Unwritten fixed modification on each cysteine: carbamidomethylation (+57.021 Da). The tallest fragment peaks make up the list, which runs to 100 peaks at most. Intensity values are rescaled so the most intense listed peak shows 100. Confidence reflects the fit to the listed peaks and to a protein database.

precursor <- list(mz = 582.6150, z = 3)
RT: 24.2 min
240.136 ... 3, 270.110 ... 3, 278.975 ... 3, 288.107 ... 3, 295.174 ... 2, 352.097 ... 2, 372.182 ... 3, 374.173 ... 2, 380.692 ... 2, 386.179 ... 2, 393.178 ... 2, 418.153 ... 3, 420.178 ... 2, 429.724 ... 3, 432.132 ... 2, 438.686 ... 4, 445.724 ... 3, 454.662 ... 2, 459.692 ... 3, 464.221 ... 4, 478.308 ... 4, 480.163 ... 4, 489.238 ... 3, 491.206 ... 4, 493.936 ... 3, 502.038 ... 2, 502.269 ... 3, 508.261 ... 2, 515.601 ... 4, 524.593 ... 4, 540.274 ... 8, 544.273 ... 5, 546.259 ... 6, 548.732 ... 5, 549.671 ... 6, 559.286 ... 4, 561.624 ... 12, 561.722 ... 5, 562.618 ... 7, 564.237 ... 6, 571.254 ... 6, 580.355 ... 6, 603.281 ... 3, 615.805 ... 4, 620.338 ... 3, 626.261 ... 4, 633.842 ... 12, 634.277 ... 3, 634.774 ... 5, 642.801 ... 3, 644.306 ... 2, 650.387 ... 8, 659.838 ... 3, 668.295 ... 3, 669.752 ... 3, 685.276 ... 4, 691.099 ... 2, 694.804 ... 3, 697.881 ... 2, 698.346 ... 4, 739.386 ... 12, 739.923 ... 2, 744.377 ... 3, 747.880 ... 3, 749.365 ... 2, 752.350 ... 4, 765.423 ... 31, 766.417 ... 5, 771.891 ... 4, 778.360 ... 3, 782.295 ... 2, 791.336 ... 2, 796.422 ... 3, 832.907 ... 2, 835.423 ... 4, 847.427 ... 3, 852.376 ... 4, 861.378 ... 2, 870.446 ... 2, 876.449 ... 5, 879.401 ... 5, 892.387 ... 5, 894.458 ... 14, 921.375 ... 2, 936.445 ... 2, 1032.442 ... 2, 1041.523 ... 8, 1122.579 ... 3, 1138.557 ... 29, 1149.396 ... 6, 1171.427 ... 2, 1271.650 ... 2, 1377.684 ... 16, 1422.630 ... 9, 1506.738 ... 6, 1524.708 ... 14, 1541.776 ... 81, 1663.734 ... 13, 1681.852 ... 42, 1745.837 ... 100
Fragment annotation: b3 352.097; PFE internal 374.173; y4 478.308; b4 480.163; b8²⁺ 491.206; KPFE internal 502.269; b9²⁺ 548.732; b11-NH3²⁺ 626.261; y11²⁺ 633.842; b11²⁺ 634.774; y6 650.387; y12²⁺ 697.881; y7 765.423; b7 852.376; y8-H2O 876.449; y8 894.458; b9-CH4SO 1032.442; y9 1041.523; y10 1138.557; y12-NH3 1377.684; y13 1541.776; prec 1745.837
Ranked matches: {"GM[+15.9949]M[+15.9949]QKPFEDATFALK": 0.99}
Elemental formula: C77H120N18O24S2; Calculated mass: 1744.8164 Da; Explained intensity: 50%; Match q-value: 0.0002

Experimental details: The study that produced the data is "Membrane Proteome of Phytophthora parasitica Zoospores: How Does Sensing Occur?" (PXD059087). The sample was obtained from Phytophthora nicotianae. Conditions of this sample: material: zoospore flagella membrane fraction; time: zoospore stage; medium: V8 liquid medium, then 2% water agar for 7 days, zoospores released in water; extract: membrane-enriched (Mem-PER), SDS-PAGE gel band in-gel tryptic digest. Cleavage enzyme: trypsin. Instrument of acquisition: timsTOF Pro.